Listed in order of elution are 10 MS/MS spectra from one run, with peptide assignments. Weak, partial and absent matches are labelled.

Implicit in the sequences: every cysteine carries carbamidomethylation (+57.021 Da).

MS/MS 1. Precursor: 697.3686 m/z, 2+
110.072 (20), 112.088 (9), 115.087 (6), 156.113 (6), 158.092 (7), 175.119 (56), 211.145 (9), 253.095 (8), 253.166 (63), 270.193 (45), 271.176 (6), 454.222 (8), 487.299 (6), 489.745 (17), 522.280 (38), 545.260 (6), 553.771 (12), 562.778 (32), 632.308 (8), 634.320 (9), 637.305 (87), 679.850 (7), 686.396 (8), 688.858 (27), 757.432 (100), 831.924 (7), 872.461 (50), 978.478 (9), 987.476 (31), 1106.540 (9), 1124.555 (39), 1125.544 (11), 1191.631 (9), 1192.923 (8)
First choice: LRHDDAAQAQLR
Estimated confidence: firm
Modified residues: none | Formula: C57H96N22O19 | Calculated monoisotopic mass: 1392.7222 Da
Interpreted peaks:
m/z 110.07: immonium H
m/z 112.09: immonium R-NH3
m/z 158.09: y1-NH3
m/z 175.12: y1
m/z 253.10: HD internal
m/z 253.17: b2-NH3
m/z 270.19: b2
m/z 271.18: y2-NH3
m/z 454.22: b8(2+)
m/z 487.30: y4
m/z 489.75: b9(2+)
m/z 522.28: b4
m/z 545.26: b10-NH3(2+)
m/z 553.77: b10(2+)
m/z 562.78: y10(2+)
m/z 632.31: y11-NH3(2+)
m/z 637.31: b5
m/z 686.40: y6
m/z 688.86: precursor-NH3(2+)
m/z 757.43: y7
m/z 872.46: y8
m/z 978.48: b9
m/z 987.48: y9
m/z 1106.54: b10
m/z 1124.56: y10

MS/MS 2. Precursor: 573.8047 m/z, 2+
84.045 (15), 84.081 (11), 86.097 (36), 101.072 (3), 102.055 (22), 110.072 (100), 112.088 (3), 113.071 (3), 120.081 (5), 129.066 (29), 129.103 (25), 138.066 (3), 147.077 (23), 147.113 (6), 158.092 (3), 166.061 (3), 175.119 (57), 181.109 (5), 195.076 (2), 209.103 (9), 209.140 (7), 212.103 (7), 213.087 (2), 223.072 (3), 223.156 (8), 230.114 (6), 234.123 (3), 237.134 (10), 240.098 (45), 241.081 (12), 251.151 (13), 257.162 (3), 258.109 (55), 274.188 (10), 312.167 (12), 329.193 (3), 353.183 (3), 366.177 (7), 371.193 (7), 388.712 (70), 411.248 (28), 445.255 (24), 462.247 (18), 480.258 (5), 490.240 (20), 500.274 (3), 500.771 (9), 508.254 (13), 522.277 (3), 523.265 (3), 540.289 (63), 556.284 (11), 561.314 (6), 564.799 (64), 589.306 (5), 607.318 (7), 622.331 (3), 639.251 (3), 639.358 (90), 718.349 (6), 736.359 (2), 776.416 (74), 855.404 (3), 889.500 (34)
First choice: EQLHVEHVR
Estimated confidence: firm
Modified residues: none | Formula: C49H79N17O15 | Calculated monoisotopic mass: 1145.5942 Da | Organism: Myxococcus xanthus
Interpreted peaks:
m/z 84.05: immonium E-H2O
m/z 86.10: immonium L/I
m/z 101.07: immonium Q
m/z 102.06: a1
m/z 110.07: immonium H
m/z 112.09: immonium R-NH3
m/z 158.09: y1-NH3
m/z 175.12: y1
m/z 209.14: HV-CO internal
m/z 223.16: LH-CO internal
m/z 230.11: a2
m/z 237.13: HV internal
m/z 240.10: b2-H2O
m/z 241.08: b2-NH3
m/z 251.15: LH internal
m/z 257.16: y2-NH3
m/z 258.11: b2
m/z 274.19: y2
m/z 353.18: b3-H2O
m/z 366.18: HVE internal
m/z 371.19: b3
m/z 388.71: y6(2+)
m/z 411.25: y3
m/z 445.26: y7(2+)
m/z 480.26: a4
m/z 490.24: b4-H2O
m/z 500.27: y8-H2O(2+)
m/z 500.77: y8-NH3(2+)
m/z 508.25: b4
m/z 522.28: y4-H2O
m/z 523.27: y4-NH3
m/z 540.29: y4
m/z 564.80: precursor-H2O(2+)
m/z 589.31: b5-H2O
m/z 607.32: b5
m/z 622.33: y5-NH3
m/z 639.36: y5
m/z 718.35: b6-H2O
m/z 736.36: b6
m/z 776.42: y6
m/z 855.40: b7-H2O
m/z 889.50: y7

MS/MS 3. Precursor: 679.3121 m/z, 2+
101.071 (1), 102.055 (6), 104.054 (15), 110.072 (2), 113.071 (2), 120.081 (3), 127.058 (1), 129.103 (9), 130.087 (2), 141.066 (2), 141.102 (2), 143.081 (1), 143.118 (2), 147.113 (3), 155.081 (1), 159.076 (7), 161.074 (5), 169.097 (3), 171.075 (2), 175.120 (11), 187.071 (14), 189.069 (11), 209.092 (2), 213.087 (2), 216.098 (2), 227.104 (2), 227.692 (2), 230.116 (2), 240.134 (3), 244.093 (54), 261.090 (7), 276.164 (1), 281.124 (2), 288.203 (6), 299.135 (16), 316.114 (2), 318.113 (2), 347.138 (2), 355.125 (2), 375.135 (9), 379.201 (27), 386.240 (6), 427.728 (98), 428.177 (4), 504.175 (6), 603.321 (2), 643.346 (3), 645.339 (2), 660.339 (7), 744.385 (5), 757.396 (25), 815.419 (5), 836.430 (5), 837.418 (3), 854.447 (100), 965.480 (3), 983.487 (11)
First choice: DAGMEPPGGSGNLR
Estimated confidence: firm
Modified residues: none | Formula: C54H88N18O21S | Calculated monoisotopic mass: 1356.6092 Da | Organism: Myxococcus xanthus
Interpreted peaks:
m/z 102.06: immonium E
m/z 104.05: immonium M
m/z 155.08: PG internal
m/z 159.08: a2
m/z 161.07: GM-CO internal
m/z 175.12: y1
m/z 187.07: b2
m/z 189.07: GM internal
m/z 209.09: EP-H2O internal
m/z 216.10: a3
m/z 227.10: EP internal
m/z 244.09: b3
m/z 261.09: ME internal
m/z 288.20: y2
m/z 299.14: PGGS internal
m/z 318.11: GME internal
m/z 347.14: a4
m/z 375.14: b4
m/z 379.20: y8(2+)
m/z 427.73: y9(2+)
m/z 504.18: b5
m/z 603.32: y6
m/z 660.34: y7
m/z 757.40: y8
m/z 836.43: y9-H2O
m/z 837.42: y9-NH3
m/z 854.45: y9
m/z 965.48: y10-H2O
m/z 983.49: y10

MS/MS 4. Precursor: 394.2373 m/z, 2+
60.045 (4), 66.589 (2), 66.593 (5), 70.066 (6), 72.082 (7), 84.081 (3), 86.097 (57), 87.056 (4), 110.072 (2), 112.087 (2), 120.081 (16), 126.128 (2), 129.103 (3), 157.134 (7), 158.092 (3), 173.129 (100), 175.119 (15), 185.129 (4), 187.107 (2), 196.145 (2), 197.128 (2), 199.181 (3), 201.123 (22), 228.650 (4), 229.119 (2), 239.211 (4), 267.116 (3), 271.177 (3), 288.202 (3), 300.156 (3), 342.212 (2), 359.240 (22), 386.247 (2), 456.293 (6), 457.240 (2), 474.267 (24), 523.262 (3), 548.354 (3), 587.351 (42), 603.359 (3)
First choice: SLLDAIR
Estimated confidence: tentative
Runners-up: SILDALR - speculative; SLLDALR - speculative
Leucine and isoleucine cannot be told apart here.
Interpreted peaks for the leading candidate:
m/z 60.05: a1
m/z 86.10: immonium L/I
m/z 112.09: immonium R-NH3
m/z 157.13: AI-CO internal
m/z 158.09: y1-NH3
m/z 173.13: a2
m/z 175.12: y1
m/z 185.13: AI internal
m/z 201.12: b2
m/z 229.12: LD internal
m/z 271.18: y2-NH3
m/z 288.20: y2
m/z 300.16: LDA internal
m/z 342.21: y3-NH3
m/z 359.24: y3
m/z 457.24: y4-NH3
m/z 474.27: y4
m/z 587.35: y5

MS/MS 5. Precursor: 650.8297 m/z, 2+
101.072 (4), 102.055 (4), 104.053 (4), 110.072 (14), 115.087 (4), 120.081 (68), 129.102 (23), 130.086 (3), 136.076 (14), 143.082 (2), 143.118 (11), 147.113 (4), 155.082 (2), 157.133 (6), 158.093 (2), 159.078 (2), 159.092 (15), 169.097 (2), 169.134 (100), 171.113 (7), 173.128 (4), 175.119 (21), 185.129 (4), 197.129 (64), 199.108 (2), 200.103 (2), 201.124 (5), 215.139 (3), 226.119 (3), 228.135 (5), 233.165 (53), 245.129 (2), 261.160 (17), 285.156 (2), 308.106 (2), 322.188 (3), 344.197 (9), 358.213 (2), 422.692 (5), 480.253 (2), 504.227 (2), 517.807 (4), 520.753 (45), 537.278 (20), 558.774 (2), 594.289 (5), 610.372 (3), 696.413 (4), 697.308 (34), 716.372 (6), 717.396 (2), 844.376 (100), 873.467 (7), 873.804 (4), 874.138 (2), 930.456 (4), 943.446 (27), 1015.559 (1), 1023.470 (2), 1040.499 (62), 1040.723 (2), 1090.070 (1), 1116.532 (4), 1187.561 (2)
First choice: LFPVFCGSAFR
Estimated confidence: firm
Modified residues: only the fixed ones | Formula: C62H89N15O14S | Calculated monoisotopic mass: 1299.6434 Da | Organism: Myxococcus xanthus
Interpreted peaks:
m/z 120.08: immonium F
m/z 158.09: y1-NH3
m/z 159.08: SA internal
m/z 169.13: PV-CO internal
m/z 175.12: y1
m/z 197.13: PV internal
m/z 233.17: a2
m/z 245.13: FP internal
m/z 261.16: b2
m/z 308.11: FC internal
m/z 322.19: y2
m/z 344.20: FPV internal
m/z 358.21: b3
m/z 422.69: y7(2+)
m/z 480.25: y4
m/z 504.23: PVFC internal
m/z 520.75: y9(2+)
m/z 537.28: y5
m/z 594.29: y10(2+)
m/z 697.31: y6
m/z 844.38: y7
m/z 943.45: y8
m/z 1023.47: y9-NH3
m/z 1040.50: y9
m/z 1187.56: y10

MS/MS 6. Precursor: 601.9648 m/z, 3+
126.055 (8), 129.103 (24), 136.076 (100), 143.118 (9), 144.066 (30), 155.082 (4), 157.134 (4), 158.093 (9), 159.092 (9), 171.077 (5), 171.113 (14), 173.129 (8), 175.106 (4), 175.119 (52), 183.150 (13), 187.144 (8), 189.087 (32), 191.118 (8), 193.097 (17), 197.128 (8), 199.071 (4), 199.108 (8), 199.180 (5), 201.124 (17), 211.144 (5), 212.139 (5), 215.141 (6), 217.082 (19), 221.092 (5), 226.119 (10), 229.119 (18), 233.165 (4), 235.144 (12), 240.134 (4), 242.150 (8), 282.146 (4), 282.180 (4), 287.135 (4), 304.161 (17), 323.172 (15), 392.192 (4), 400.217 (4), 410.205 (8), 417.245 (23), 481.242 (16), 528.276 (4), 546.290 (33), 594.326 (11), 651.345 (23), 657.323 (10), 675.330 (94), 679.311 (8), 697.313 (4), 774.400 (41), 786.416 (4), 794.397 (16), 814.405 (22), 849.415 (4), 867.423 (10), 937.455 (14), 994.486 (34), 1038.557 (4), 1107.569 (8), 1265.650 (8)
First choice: DTPPQSALGYVEELER
Estimated confidence: firm
Modified residues: none | Formula: C78H122N20O29 | Calculated monoisotopic mass: 1802.8687 Da | Organism: Myxococcus xanthus
Interpreted peaks:
m/z 136.08: immonium Y
m/z 143.12: LG-CO internal
m/z 158.09: y1-NH3
m/z 171.11: LG internal
m/z 175.12: y1
m/z 189.09: a2
m/z 193.10: GY-CO internal
m/z 199.07: b2-H2O
m/z 199.11: TP internal
m/z 201.12: VE-CO internal
m/z 217.08: b2
m/z 221.09: GY internal
m/z 226.12: PQ internal
m/z 229.12: VE internal
m/z 242.15: ALG internal
m/z 287.14: y2-NH3
m/z 304.16: y2
m/z 323.17: PPQ internal
m/z 400.22: y3-NH3
m/z 410.21: PPQS internal
m/z 417.25: y3
m/z 481.24: PPQSA internal
m/z 528.28: y4-H2O
m/z 546.29: y4
m/z 594.33: PPQSAL internal
m/z 657.32: y5-H2O
m/z 675.33: y5
m/z 679.31: b7-H2O
m/z 697.31: b7
m/z 774.40: y6
m/z 794.40: y14(2+)
m/z 849.42: b9-H2O
m/z 867.42: b9
m/z 937.46: y7
m/z 994.49: y8
m/z 1107.57: y9
m/z 1265.65: y11

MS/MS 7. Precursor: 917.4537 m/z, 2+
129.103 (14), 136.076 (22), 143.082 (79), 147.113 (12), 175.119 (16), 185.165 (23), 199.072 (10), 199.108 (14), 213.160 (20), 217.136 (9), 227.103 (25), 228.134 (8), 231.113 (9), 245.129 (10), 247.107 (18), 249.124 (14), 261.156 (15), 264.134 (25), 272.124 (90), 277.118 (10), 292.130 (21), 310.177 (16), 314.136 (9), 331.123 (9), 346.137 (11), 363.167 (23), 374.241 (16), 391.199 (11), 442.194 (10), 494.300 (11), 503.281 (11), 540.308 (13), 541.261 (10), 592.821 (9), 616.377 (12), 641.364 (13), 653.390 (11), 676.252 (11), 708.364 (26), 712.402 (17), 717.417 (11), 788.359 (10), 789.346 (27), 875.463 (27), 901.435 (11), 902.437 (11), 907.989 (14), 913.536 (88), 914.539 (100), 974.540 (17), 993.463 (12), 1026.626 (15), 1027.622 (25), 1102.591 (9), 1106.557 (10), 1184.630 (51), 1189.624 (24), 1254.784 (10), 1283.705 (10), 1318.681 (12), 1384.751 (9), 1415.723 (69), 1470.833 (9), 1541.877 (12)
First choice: AAEFPESQVYAFALYK
Estimated confidence: firm
Modified residues: none | Formula: C88H124N18O25 | Calculated monoisotopic mass: 1832.8985 Da | Organism: Myxococcus xanthus
Interpreted peaks:
m/z 129.10: y1-H2O
m/z 136.08: immonium Y
m/z 143.08: b2
m/z 147.11: y1
m/z 272.12: b3
m/z 310.18: y2
m/z 314.14: PES internal
m/z 391.20: QVY internal
m/z 442.19: PESQ internal
m/z 494.30: y4
m/z 541.26: PESQV internal
m/z 641.36: y5
m/z 708.36: y12(2+)
m/z 712.40: y6
m/z 875.46: y7
m/z 974.54: y8
m/z 1102.59: y9
m/z 1189.62: y10
m/z 1318.68: y11
m/z 1415.72: y12

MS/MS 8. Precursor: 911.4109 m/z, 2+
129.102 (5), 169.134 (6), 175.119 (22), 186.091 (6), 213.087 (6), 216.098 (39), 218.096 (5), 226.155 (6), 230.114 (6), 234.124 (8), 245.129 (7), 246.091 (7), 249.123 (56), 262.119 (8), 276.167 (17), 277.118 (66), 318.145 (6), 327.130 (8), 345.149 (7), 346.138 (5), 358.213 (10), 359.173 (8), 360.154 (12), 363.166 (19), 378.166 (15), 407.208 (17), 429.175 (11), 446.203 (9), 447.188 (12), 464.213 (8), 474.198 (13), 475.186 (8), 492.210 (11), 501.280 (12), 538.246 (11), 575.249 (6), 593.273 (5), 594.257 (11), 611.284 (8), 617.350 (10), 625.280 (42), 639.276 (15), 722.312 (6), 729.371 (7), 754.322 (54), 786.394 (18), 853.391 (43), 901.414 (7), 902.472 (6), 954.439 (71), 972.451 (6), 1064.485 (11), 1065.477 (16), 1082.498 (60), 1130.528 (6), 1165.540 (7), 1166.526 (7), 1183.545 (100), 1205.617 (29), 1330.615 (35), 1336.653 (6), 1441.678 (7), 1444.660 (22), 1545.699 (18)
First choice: FETNFTQTVESMMTR
Estimated confidence: firm
Modified residues: none | Formula: C77H120N20O27S2 | Calculated monoisotopic mass: 1820.8073 Da | Organism: Myxococcus xanthus
Interpreted peaks:
m/z 175.12: y1
m/z 216.10: TN internal
m/z 230.11: TQ internal
m/z 234.12: NF-CO internal
m/z 249.12: a2
m/z 262.12: NF internal
m/z 276.17: y2
m/z 277.12: b2
m/z 360.15: b3-H2O
m/z 363.17: TNF internal
m/z 378.17: b3
m/z 407.21: y3
m/z 447.19: VESM internal
m/z 464.21: a4
m/z 474.20: b4-H2O
m/z 475.19: b4-NH3
m/z 492.21: b4
m/z 538.25: y4
m/z 611.28: a5
m/z 625.28: y5
m/z 639.28: b5
m/z 722.31: b6-H2O
m/z 754.32: y6
m/z 853.39: y7
m/z 954.44: y8
m/z 1064.49: y9-H2O
m/z 1065.48: y9-NH3
m/z 1082.50: y9
m/z 1165.54: y10-H2O
m/z 1166.53: y10-NH3
m/z 1183.55: y10
m/z 1330.62: y11
m/z 1444.66: y12
m/z 1545.70: y13

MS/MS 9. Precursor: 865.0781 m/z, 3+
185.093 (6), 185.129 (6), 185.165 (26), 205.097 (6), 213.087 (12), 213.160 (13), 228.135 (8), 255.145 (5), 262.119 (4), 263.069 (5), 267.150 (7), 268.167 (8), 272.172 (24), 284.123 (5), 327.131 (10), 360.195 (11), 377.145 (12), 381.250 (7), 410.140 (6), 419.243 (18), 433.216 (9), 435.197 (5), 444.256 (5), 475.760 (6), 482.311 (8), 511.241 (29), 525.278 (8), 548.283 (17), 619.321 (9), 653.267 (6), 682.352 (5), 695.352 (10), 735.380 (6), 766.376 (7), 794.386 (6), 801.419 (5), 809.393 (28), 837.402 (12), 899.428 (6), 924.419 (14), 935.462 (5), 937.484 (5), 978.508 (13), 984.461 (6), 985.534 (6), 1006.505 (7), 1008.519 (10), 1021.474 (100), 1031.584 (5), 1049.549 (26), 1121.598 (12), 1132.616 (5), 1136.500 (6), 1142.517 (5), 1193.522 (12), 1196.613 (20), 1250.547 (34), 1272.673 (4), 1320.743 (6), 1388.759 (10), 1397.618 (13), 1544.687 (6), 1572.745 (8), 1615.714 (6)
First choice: LVM[Oxidation]APEHAIAFFGGDPDNFEFPR
Estimated confidence: firm
Modified residues: oxidation on M3 | Formula: C120H169N29O34S | Calculated monoisotopic mass: 2592.2107 Da | Organism: Myxococcus xanthus
Interpreted peaks:
m/z 185.09: DP-CO internal
m/z 185.13: AI internal
m/z 185.17: a2
m/z 205.10: FG internal
m/z 213.09: DP internal
m/z 213.16: b2
m/z 255.15: y2-NH3
m/z 262.12: NF internal
m/z 272.17: y2
m/z 327.13: PDN internal
m/z 360.20: b3
m/z 377.15: DNF internal
m/z 419.24: y3
m/z 433.22: b8(2+)
m/z 435.20: APEH internal
m/z 511.24: y8(2+)
m/z 525.28: b10(2+)
m/z 548.28: y4
m/z 619.32: PEHAIA internal
m/z 695.35: y5
m/z 794.39: b7
m/z 809.39: y6
m/z 924.42: y7
m/z 978.51: b9
m/z 1021.47: y8
m/z 1049.55: b10
m/z 1132.62: b11-CH4SO
m/z 1136.50: y9
m/z 1193.52: y10
m/z 1196.61: b11
m/z 1250.55: y11
m/z 1397.62: y12
m/z 1544.69: y13
m/z 1572.75: b15
m/z 1615.71: y14

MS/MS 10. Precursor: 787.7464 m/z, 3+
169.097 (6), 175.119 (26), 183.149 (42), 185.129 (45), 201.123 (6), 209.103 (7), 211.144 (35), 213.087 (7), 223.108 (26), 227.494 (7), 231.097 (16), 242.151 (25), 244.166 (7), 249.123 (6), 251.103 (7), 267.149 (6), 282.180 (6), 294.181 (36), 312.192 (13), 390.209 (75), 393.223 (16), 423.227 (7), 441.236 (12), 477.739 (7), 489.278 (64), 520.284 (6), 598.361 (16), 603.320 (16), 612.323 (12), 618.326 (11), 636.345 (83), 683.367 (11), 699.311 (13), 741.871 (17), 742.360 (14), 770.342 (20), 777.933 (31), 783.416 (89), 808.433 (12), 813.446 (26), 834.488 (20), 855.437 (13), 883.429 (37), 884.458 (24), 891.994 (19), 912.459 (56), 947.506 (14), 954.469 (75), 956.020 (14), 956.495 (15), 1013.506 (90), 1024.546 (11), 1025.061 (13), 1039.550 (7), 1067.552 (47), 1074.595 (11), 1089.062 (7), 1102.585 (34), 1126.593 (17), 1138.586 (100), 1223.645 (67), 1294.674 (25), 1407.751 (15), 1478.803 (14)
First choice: ALGFEEVHALAPLTEFFVGGTR
Estimated confidence: firm
Modified residues: none | Formula: C110H165N27O31 | Calculated monoisotopic mass: 2360.2165 Da | Organism: Myxococcus xanthus
Interpreted peaks:
m/z 169.10: AP internal
m/z 175.12: y1
m/z 183.15: PL-CO internal
m/z 185.13: b2
m/z 209.10: HA internal
m/z 211.14: PL internal
m/z 213.09: TE-H2O internal
m/z 231.10: TE internal
m/z 242.15: b3
m/z 282.18: LAP internal
m/z 294.18: PLT-H2O internal
m/z 312.19: PLT internal
m/z 390.21: y4
m/z 393.22: HALA internal
m/z 441.24: PLTE internal
m/z 477.74: b9(2+)
m/z 489.28: y5
m/z 603.32: y11-H2O(2+)
m/z 612.32: y11(2+)
m/z 618.33: b12(2+)
m/z 636.35: y6
m/z 783.42: y7
m/z 808.43: y15(2+)
m/z 855.44: a8
m/z 883.43: b8
m/z 912.46: y8
m/z 954.47: b9
m/z 1013.51: y9
m/z 1067.55: b10
m/z 1089.06: y20(2+)
m/z 1126.59: y10
m/z 1138.59: b11
m/z 1223.65: y11
m/z 1294.67: y12
m/z 1407.75: y13
m/z 1478.80: y14

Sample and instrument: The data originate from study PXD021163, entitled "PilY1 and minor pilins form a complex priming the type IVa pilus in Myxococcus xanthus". The sample was sourced from Myxococcus xanthus DK 1622. The sample: strain: DK1622 derivative. Proteolysis was carried out with trypsin. Mass spectrometer: Q Exactive.